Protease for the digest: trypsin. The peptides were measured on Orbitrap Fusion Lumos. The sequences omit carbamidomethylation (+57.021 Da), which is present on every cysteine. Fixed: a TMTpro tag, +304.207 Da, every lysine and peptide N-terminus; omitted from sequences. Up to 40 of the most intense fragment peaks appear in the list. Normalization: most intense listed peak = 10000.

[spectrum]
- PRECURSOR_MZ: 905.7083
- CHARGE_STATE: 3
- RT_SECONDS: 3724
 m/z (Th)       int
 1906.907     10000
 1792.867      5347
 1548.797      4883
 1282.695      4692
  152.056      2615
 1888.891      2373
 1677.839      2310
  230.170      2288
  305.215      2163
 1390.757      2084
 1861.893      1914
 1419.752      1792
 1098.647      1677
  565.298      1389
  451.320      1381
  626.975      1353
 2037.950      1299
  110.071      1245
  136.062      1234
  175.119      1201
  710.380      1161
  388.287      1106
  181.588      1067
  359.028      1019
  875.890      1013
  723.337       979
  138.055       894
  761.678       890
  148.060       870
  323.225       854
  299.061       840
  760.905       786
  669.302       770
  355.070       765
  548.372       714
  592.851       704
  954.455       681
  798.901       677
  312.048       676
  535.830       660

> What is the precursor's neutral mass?
Neutral mass = 3 × (m/z − 1.00728) = 2714.103 Da.

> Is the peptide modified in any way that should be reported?
Yes (phosphorylation on S5).

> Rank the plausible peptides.
METKS[+79.9663]DHEEDNMEDGME
Probability: 90%
Alternatives: MET[+79.9663]KSDHEEDNMEDGME, probability 10%

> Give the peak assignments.
H immonium at 110.071, y1 at 148.060, tag ion at 305.215, b2 at 565.298, b7-H3PO4++ at 710.380, b4 at 1098.647, b6-H3PO4 at 1282.695, b7-H3PO4 at 1419.752, b8-H3PO4 at 1548.797, b9-H3PO4 at 1677.839, b10-H3PO4 at 1792.867, b11-H3PO4 at 1906.907, b12-H3PO4 at 2037.950